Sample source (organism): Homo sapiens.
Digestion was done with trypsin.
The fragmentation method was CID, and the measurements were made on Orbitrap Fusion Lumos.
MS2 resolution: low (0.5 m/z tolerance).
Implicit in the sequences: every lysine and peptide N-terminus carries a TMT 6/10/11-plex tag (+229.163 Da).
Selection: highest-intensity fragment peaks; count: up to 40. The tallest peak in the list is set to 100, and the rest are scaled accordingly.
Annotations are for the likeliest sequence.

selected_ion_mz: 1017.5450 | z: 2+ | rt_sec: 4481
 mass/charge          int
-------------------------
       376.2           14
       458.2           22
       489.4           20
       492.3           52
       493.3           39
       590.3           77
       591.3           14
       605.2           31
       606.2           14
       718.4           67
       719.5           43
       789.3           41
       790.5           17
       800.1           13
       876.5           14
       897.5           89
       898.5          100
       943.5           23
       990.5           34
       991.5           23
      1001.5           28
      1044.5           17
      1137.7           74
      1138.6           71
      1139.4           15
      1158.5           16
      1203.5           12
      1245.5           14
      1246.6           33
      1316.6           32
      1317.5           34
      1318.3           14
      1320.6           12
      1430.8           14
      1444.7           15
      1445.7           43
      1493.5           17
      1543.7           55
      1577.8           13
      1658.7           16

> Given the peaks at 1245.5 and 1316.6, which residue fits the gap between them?
A residue mass of 71.0, that of alanine (A), matches the observed gap of 71.1.

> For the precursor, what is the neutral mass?
2033.075 Da [(m/z − 1.00728) × 2].

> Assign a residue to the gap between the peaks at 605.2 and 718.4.
Between the peaks lies a gap of 113.2, matching leucine or isoleucine (L/I), for which the residue mass is 113.1.

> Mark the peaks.
590.3: y6; 897.5: y9; 1044.5: y10; 1158.5: y11; 1245.5: y12; 1316.6: y13; 492.3: b2; 605.2: b3; 718.4: b4; 789.3: b5; 876.5: b6; 990.5: b7; 1137.7: b8; 1444.7: b11; 591.3: y6+i; 606.2: b3+i; 790.5: b5+i; 991.5: b7+i

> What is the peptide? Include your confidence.
1) FDLLASNFPPLPGSSSR	0.99

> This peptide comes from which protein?
La-related protein 4 (LARP4, Q71RC2), residues 477 to 493.

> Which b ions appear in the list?
b2, b3, b4, b5, b6, b7, b8 and b11.

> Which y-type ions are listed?
y6, y9, y10, y11, y12 and y13.